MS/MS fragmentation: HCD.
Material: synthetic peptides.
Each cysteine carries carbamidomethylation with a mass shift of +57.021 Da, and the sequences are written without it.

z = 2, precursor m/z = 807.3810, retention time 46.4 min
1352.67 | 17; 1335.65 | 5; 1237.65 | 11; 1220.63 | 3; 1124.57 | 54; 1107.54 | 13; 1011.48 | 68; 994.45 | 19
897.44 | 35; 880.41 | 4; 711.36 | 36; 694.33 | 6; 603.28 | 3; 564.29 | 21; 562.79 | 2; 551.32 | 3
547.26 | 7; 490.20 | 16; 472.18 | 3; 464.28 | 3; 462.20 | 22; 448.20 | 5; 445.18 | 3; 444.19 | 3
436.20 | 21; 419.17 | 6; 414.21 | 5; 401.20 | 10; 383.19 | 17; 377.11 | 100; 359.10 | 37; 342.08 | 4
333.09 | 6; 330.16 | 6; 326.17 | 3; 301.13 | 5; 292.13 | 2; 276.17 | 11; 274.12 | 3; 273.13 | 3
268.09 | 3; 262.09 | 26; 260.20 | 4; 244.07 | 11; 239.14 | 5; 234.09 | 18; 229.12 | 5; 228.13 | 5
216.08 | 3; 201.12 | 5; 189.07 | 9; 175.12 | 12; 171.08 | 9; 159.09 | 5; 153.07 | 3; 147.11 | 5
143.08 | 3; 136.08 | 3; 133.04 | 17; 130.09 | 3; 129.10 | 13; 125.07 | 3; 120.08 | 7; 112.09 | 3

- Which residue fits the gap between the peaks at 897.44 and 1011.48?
  The residue matching the gap of 114.04 is asparagine (N), residue mass 114.04.

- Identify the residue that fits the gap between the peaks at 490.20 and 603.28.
  Spacing 113.08 -> leucine or isoleucine (L/I), residue mass 113.08.

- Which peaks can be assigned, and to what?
  175.12 → y1
276.17 → y2
436.20 → y3
564.29 → y4
711.36 → y5
897.44 → y6
1011.48 → y7
1124.57 → y8
562.79 → y8^2+
1237.65 → y9
1352.67 → y10
262.09 → b2
377.11 → b3
490.20 → b4
603.28 → b5
419.17 → y3-17
547.26 → y4-17
694.33 → y5-17
880.41 → y6-17
994.45 → y7-17
1107.54 → y8-17
1220.63 → y9-17
1335.65 → y10-17
244.07 → b2-18
359.10 → b3-18
133.04 → a1
234.09 → a2
462.20 → a4
201.12 → internal-DI-28
228.13 → internal-LN
229.12 → internal-DI
273.13 → internal-NW-28
301.13 → internal-NW
330.16 → internal-TDI
414.21 → internal-LNW
448.20 → internal-NWF
112.09 → imm. R-17
120.08 → imm. F
159.09 → imm. W

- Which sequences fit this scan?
  CTDILNWFKCTR (prob. 99%)